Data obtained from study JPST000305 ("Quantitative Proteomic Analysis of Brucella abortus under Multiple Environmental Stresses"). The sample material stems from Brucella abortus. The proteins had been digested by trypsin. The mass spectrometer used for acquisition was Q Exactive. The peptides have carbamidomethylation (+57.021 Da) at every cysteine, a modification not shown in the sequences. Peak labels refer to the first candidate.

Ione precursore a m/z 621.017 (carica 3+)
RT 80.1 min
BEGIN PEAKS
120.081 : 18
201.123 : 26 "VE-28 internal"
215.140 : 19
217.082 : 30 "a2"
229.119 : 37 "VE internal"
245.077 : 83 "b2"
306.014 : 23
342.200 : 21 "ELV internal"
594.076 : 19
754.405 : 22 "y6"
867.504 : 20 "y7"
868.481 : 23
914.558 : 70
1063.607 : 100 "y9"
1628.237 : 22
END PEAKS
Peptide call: DELVELVPVIIDELHK (confidence 90%)
Mods: none
Theoretical neutral mass: 1860.0244 Da
Share of listed intensity explained: 64%
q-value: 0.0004
From protein: Processing protease (BruAb1_0505, Q57EN8)
Residues: 307-322